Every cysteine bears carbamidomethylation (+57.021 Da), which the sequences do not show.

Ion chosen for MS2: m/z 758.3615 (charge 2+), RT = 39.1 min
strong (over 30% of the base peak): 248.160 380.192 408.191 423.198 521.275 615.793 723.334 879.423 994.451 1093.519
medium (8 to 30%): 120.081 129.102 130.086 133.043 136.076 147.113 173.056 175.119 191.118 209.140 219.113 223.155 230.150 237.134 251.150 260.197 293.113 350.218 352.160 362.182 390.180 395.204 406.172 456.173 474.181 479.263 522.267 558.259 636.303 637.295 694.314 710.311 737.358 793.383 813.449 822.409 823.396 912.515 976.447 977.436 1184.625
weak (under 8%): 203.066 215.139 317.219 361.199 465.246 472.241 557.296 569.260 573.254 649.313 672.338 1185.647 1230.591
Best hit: [+43.0058]-ELHVDGVSDICTK - 0.99
Mods: carbamylation on the N-terminus; Chemical formula: C62H102N18O24S; Precursor mass error: +3.3 ppm; Intensity explained: 74%; Stretches of unproven order: none
Interpreted peaks:
129.102  y(1)-H2O
130.086  y(1)-NH3
133.043  C(cam) immonium
147.113  y(1)
173.056  b(1)
203.066  int. SD
209.140  int. HV-CO
223.155  int. LH-CO
230.150  y(2)-H2O
237.134  int. HV
248.160  y(2)
251.150  int. LH
350.218  int. LHV
352.160  int. HVD
390.180  y(3)-H2O
395.204  a(3)
408.191  y(3)
423.198  b(3)
465.246  int. LHVD
521.275  y(4)
522.267  b(4)
615.793  y(11)²⁺
636.303  y(5)
637.295  b(5)
672.338  y(12)²⁺
694.314  b(6)
723.334  y(6)
793.383  b(7)
822.409  y(7)
879.423  y(8)
976.447  y(9)-H2O
977.436  b(9)-H2O
994.451  y(9)
1093.519  y(10)

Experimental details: The sample under study is from Homo sapiens. Sample conditions: clinical group: histologically normal; time: adult; material: monocytes; extract: basic reversed-phase peptide fractionation; method: basic reversed-phase fractionation, LTQ Orbitrap Elite; fraction: 23. The technique used to fragment the peptides was HCD.